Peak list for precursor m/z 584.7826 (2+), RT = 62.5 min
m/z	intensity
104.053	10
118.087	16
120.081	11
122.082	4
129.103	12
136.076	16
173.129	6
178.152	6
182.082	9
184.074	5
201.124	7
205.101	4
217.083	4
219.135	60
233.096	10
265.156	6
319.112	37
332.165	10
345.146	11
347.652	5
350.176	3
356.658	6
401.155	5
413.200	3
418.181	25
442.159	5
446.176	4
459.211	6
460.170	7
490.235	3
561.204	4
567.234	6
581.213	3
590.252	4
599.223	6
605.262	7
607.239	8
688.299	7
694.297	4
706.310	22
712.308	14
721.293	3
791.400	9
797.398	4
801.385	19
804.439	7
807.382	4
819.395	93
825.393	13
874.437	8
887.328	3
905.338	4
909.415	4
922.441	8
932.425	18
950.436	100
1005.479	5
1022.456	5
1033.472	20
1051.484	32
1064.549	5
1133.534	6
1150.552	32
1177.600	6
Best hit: KTMEDTLMTV (99%)
PTMs: none
Chemical formula: C48H85N11O18S2
Error: -0.8 ppm
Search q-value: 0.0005
Protein match: Arfaptin-2 (ARFIP2, P53365)
Location: 216-225
Species: Homo sapiens
Annotated peaks:
104.053	10	Imm-M
118.087	16	y1
120.081	11	unassigned
122.082	4	unassigned
129.103	12	unassigned
136.076	16	unassigned
173.129	6	unassigned
178.152	6	unassigned
182.082	9	unassigned
184.074	5	unassigned
201.124	7	y2-H2O
205.101	4	TM-CO internal
217.083	4	DT internal
219.135	60	y2
233.096	10	TM internal
265.156	6	unassigned
319.112	37	unassigned
332.165	10	y3-H2O
345.146	11	b6-NH3 2+
347.652	5	unassigned
350.176	3	y3
356.658	6	unassigned
401.155	5	unassigned
413.200	3	unassigned
418.181	25	unassigned
442.159	5	unassigned
446.176	4	unassigned
459.211	6	EDTL internal
460.170	7	unassigned
490.235	3	b4
561.204	4	unassigned
567.234	6	unassigned
581.213	3	unassigned
590.252	4	unassigned
599.223	6	unassigned
605.262	7	b5
607.239	8	unassigned
688.299	7	b6-H2O
694.297	4	unassigned
706.310	22	b6
712.308	14	unassigned
721.293	3	unassigned
791.400	9	a7
797.398	4	unassigned
801.385	19	b7-H2O
804.439	7	unassigned
807.382	4	unassigned
819.395	93	b7
825.393	13	unassigned
874.437	8	unassigned
887.328	3	unassigned
905.338	4	unassigned
909.415	4	unassigned
922.441	8	a8
932.425	18	b8-H2O
950.436	100	b8
1005.479	5	unassigned
1022.456	5	y9-H2O
1033.472	20	b9-H2O
1051.484	32	b9
1064.549	5	unassigned
1133.534	6	unassigned
1150.552	32	unassigned
1177.600	6	unassigned

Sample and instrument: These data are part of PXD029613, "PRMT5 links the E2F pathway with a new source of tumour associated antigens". Species: Homo sapiens. Immunopeptidomics of HLA class I peptides from HCT116 colon cancer cells treated with the PRMT5 inhibitor T1-44 or DMSO vehicle. The aim is to find retained-intron-derived peptides presented on MHC class I after PRMT5 inhibition. Recorded for this sample: strain: HCT116; material: colon cancer cells. Sample preparation did not include digestion with a protease. MS/MS acquired on Orbitrap Fusion Lumos.